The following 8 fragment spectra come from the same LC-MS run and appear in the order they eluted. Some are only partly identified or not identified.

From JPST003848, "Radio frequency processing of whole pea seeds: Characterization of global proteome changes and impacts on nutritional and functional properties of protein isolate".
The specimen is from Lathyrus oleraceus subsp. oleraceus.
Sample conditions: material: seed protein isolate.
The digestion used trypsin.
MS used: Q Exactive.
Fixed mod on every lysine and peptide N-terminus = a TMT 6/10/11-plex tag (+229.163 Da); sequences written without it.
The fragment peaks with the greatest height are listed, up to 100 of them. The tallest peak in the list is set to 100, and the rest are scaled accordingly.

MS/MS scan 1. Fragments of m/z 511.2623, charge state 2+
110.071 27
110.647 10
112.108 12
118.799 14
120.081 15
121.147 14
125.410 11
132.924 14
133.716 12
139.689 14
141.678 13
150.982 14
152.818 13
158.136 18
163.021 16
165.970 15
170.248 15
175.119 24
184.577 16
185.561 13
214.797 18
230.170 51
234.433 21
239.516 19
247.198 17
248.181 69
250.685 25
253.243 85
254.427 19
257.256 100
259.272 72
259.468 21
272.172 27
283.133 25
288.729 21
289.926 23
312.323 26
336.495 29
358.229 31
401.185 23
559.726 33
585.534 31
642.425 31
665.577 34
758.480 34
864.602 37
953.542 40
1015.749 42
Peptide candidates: not identified

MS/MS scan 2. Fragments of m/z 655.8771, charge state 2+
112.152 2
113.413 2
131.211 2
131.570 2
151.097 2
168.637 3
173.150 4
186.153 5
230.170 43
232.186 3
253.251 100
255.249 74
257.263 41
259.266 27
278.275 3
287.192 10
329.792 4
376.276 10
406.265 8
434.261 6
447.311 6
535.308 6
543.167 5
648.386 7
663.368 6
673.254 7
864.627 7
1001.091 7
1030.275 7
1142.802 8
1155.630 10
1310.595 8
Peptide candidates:
#1 GFTQSNAK [90%]
Chemical formula: C52[13C]8H97N13[15N]2O17
Theoretical neutral mass: 1309.7396 Da
Species: Pisum sativum
Peak annotations: 230.170 (tag ion), 287.192 (b1), 376.276 (y1), 406.265 (a2), 648.386 (y4), 447.311 (y2), 663.368 (b4), 535.308 (b3), 434.261 (b2)

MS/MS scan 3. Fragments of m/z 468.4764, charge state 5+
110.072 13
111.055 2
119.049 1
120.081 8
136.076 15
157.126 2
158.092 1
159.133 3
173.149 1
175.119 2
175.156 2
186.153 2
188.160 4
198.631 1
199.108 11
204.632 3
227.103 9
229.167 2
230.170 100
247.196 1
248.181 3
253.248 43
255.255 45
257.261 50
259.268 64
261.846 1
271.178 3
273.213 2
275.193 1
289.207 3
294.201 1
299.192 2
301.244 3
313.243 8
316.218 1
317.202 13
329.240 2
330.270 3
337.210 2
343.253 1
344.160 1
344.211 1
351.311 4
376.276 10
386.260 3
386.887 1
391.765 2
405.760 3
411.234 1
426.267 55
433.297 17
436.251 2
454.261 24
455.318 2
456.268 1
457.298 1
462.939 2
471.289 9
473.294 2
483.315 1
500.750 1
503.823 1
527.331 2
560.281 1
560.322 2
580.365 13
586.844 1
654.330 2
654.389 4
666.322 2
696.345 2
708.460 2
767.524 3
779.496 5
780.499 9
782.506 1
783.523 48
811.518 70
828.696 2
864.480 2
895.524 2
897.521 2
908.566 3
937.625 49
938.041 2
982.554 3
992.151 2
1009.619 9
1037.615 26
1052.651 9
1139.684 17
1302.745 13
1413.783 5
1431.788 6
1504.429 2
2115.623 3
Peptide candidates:
#1 SHKPEYSNKFGK [90%]
Chemical formula: C96[13C]16H176N22[15N]4O27
Theoretical neutral mass: 2337.3616 Da
Peak annotations: 230.170 (tag ion), 811.518 (b3), 426.267 (a2), 937.625 (y4), 783.523 (a3), 1037.615 (b5), 454.261 (b2), 433.297 (y2), 136.076 (Imm-Y), 110.072 (Imm-H), 317.202 (b1), 580.365 (y3), 199.108 (internal PE-CO), 376.276 (y1), 1009.619 (a5), 227.103 (internal PE), 120.081 (Imm-F), 1413.783 (y8-NH3), 289.207 (a1), 908.566 (b4), 271.178 (b3^3), 455.318 (internal KP), 436.251 (b2-H2O)

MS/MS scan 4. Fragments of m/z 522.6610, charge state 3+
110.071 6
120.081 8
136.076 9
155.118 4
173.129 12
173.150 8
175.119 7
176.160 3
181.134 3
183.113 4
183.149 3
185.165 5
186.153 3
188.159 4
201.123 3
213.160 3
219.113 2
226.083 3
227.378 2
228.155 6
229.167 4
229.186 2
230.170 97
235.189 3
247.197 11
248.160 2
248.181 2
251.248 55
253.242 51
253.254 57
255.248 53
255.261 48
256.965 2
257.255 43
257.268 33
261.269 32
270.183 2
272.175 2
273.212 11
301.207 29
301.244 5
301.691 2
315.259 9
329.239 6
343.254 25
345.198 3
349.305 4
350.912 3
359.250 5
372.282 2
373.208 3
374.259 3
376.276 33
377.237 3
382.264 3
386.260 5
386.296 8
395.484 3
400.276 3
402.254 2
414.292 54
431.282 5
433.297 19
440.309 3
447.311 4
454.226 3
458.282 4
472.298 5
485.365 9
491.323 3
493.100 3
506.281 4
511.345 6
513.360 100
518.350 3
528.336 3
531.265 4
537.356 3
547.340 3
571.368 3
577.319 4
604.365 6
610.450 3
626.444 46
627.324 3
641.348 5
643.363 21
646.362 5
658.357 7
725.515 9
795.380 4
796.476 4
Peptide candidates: unassigned

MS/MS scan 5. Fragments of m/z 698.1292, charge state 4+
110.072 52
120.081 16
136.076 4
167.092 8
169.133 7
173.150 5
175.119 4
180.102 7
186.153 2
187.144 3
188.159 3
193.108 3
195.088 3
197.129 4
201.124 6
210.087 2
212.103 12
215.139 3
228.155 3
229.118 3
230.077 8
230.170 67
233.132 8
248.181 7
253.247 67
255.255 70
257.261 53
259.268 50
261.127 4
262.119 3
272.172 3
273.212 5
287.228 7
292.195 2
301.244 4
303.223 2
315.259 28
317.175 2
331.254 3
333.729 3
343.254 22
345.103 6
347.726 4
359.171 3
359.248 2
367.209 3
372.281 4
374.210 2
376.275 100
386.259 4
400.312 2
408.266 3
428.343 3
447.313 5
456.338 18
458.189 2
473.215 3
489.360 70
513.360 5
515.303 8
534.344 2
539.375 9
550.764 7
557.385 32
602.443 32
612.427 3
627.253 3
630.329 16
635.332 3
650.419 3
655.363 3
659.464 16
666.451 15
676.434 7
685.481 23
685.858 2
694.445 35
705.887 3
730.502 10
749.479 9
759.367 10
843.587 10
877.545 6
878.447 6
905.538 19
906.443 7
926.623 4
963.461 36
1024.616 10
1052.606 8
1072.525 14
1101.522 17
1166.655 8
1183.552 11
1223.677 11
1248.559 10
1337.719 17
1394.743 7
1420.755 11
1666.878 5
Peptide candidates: not identified

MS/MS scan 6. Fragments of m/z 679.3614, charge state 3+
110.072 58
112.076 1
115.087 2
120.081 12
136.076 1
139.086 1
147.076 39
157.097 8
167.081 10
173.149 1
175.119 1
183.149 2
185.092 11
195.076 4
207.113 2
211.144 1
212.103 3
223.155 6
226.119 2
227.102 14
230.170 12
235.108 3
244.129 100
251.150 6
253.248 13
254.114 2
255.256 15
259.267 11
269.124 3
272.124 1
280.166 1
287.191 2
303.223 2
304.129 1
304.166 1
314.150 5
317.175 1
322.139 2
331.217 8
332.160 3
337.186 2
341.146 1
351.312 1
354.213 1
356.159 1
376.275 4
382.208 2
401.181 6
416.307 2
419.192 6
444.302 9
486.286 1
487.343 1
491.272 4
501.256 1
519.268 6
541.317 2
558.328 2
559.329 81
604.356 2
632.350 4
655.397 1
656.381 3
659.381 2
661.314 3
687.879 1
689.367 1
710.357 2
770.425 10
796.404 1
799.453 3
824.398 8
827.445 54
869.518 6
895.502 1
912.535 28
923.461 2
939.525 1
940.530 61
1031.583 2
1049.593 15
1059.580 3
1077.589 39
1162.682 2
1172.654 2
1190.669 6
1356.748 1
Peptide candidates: not identified

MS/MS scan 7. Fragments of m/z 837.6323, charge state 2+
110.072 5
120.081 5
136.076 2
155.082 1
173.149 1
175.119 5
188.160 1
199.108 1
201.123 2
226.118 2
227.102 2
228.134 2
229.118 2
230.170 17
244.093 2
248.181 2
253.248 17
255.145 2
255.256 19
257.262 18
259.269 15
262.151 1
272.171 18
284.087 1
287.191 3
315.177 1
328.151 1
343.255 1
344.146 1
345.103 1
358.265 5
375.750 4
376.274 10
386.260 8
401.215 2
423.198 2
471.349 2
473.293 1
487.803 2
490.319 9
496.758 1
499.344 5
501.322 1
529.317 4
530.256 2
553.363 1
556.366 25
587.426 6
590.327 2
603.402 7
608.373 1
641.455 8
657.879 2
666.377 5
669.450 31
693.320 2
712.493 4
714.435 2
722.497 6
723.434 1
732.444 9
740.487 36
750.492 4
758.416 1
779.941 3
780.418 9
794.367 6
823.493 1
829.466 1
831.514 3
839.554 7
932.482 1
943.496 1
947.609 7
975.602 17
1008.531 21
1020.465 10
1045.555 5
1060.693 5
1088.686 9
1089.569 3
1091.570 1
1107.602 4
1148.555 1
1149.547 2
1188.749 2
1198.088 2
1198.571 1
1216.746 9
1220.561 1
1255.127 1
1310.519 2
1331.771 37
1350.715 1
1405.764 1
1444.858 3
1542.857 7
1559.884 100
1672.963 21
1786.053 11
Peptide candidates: unknown

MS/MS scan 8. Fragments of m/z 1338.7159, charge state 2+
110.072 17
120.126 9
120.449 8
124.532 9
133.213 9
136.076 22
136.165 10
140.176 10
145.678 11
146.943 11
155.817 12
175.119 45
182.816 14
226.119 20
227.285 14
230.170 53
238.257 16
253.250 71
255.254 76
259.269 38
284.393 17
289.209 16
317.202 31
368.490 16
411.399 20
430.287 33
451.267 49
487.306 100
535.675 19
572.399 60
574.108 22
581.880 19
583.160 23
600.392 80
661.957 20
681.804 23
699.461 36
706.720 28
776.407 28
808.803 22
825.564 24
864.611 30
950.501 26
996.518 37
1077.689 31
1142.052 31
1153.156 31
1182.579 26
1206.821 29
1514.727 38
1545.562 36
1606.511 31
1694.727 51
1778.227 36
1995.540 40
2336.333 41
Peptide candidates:
#1 SLGIVINSFYDLEPVYADYIR [65%]
#2 SLGIVINSFYDLEPVYADYLR [25%]
These differ only by I and L, which have the same mass.
Peak annotations (first sequence): 487.306 (b3), 600.392 (b4), 572.399 (a4), 230.170 (tag ion), 451.267 (y3), 175.119 (y1), 996.518 (y8), 699.461 (b5), 430.287 (b2), 317.202 (b1), 136.076 (Imm-Y), 289.209 (a1)